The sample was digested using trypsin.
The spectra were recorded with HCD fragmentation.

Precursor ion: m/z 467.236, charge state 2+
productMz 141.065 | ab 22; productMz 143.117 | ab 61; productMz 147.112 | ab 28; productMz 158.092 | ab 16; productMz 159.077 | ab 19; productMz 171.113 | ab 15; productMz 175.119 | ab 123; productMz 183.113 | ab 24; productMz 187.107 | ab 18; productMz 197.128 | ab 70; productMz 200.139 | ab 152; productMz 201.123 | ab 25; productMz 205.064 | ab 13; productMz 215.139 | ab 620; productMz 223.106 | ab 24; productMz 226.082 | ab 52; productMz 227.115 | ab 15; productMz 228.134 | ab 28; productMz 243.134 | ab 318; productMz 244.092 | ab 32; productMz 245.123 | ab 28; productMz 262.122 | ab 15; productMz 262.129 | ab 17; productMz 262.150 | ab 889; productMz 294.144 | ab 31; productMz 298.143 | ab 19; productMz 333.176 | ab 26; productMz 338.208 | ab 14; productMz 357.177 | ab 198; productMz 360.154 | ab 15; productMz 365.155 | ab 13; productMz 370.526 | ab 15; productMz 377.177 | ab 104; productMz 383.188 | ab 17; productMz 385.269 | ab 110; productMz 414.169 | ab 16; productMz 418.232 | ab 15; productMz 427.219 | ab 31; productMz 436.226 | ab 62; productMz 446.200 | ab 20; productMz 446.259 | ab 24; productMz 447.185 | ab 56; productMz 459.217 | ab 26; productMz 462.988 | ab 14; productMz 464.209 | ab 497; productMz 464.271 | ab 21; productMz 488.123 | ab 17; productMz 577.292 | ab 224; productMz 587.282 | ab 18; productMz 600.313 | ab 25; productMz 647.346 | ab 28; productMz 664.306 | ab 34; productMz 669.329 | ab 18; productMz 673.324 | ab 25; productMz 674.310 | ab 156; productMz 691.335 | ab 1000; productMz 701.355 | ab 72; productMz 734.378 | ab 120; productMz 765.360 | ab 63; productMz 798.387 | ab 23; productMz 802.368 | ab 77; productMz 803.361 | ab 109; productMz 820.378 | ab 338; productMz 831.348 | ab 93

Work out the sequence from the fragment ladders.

For precursor m/z 467.236 and charge 2+: neutral mass 932.457 Da.

y series, reading in from the C-terminus, initial value water plus a proton (19.018):
y1 175.119: +156.101 = R
y2 262.150: +87.031 = S
y3 377.177: +115.027 = D
y4 464.209: +87.032 = S
y5 577.292: +113.083 = L/I
y6 691.335: +114.043 = N
y7 820.378: +129.043 = E
Gap between the last y ion and the whole peptide (MH+): 113.09 = L/I

b fragments, read from the N-terminus, starting with one proton (1.007):
b2 243.134: +242.127 = a gap that may be E + L/I, or K + N (this step gives no order)
b3 357.177: +114.043 = N

Assigned peptide LENISDSR, theoretical mass 932.456 Da. Telling L from I takes more than these masses.

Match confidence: 99%
Ion assignments: 158.092 [y1-NH3+], 175.119 [y1+], 183.113 [IS-H2O internal], 200.139 [NI-CO internal], 201.123 [IS internal], 215.139 [a2+], 226.082 [EN-H2O internal], 228.134 [NI internal], 243.134 [b2+], 244.092 [EN internal], 245.123 [y2-NH3+], 262.150 [y2+], 357.177 [b3+], 360.154 [y3-NH3+], 377.177 [y3+], 446.200 [y4-H2O+], 447.185 [y4-NH3+], 464.209 [y4+], 577.292 [y5+], 673.324 [y6-H2O+], 674.310 [y6-NH3+], 691.335 [y6+], 802.368 [y7-H2O+], 820.378 [y7+]